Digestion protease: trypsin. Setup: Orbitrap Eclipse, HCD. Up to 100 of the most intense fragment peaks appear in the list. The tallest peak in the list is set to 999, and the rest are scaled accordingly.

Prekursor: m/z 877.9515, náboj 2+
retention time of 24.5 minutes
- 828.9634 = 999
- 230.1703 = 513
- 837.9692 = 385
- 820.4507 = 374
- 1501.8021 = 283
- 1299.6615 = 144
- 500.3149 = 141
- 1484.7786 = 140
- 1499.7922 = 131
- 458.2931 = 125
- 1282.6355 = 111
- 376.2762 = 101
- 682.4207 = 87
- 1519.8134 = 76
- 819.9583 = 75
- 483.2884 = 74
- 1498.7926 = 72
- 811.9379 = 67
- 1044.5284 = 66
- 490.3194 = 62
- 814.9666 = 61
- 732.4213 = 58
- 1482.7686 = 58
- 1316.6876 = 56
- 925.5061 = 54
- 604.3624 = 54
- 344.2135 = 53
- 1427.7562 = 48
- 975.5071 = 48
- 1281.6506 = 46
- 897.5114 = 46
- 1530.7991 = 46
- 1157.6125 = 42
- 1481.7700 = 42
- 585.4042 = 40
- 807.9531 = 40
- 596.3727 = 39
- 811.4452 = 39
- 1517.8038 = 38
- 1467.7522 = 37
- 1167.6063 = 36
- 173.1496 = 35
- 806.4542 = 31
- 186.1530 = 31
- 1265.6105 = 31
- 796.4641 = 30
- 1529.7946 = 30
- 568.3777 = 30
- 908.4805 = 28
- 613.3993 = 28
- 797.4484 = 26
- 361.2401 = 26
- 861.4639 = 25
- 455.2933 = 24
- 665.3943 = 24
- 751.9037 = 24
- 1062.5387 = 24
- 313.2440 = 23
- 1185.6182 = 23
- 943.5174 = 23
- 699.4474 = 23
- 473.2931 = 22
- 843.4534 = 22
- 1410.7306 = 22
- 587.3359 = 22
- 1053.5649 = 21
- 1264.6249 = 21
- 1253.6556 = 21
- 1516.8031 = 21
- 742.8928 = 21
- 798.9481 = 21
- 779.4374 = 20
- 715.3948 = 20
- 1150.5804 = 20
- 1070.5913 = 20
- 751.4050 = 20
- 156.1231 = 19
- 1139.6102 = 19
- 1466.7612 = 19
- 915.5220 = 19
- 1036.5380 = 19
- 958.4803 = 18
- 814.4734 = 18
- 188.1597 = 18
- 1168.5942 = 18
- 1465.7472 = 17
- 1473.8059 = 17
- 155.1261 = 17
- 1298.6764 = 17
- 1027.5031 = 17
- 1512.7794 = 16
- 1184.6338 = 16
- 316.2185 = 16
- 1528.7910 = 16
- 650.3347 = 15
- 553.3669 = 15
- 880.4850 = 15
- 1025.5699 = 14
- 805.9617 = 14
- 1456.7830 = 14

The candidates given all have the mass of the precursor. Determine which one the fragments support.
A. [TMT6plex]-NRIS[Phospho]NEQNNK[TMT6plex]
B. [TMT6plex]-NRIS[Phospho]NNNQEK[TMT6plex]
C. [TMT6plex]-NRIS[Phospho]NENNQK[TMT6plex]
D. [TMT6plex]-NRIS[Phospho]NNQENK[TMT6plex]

[TMT6plex]-NRIS[Phospho]NEQNNK[TMT6plex] (A). Ion matches (b and y): 9 for A, 6 for B, 7 for C and 7 for D.

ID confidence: confident, 99%
Fragment annotation: 230.17 = intact tag; 316.22 = a1; 344.21 = b1; 376.28 = y1; 473.29 = y2-NH3; 483.29 = b2-NH3; 490.32 = y2; 500.31 = b2; 585.40 = a3; 587.34 = y3-NH3; 596.37 = b3-NH3; 604.36 = y3; 613.40 = b3; 682.42 = b4-H3PO4; 715.39 = y4-NH3; 732.42 = y4; 796.46 = b5-H3PO4; 828.96 = p-H3PO4++; 843.45 = y5-H2O; 861.46 = y5; 925.51 = b6-H3PO4; 958.48 = y6-NH3; 975.51 = y6; 1044.53 = y7-H3PO4; 1053.56 = b7-H3PO4; 1157.61 = y8-H3PO4; 1167.61 = b8-H3PO4; 1281.65 = b9-H3PO4